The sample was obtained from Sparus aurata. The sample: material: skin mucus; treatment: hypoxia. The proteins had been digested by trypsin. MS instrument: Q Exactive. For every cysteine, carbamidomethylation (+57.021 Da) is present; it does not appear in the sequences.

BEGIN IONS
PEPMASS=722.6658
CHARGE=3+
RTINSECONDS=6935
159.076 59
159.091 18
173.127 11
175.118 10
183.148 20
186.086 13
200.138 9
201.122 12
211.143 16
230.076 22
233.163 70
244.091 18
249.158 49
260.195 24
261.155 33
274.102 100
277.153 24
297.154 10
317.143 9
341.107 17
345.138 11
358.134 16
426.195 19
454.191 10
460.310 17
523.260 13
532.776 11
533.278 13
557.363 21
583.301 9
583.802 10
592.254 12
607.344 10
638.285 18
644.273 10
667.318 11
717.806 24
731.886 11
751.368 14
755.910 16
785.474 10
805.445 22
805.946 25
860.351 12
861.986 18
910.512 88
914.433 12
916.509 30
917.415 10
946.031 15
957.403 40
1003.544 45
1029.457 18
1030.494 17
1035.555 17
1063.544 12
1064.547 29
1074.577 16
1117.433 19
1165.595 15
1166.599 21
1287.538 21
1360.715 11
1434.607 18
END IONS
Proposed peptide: [Gln->pyro-Glu]-QPVNPM[Oxidation]PSSSLDYLDNAYR 0.90
Modifications: cyclisation to pyroglutamate on the N-terminus and oxidation on M6
Chemical formula: C94H140N24O33S
Matched intensity: 6%
Bond coverage: 6 of 18
From protein: N-acetylglucosamine-6-sulfatase (gnsb, A0A671YUG8)
Protein positions: 245-263
Species: Sparus aurata
Stretches of unproven order: Q1-L11, N16-Y18
Interpreted peaks: 175.118 y1, 523.260 y4, 638.285 y5, 751.368 y6, 914.433 y7, 1029.457 y8
Probably mixed in: FIQDNIFGICPHMTDDNK (3+), giving 261.155 y2, 592.254 y5, 860.351 y7, 957.403 y8, 1117.433 y9, 1287.538 y11, 1434.607 y12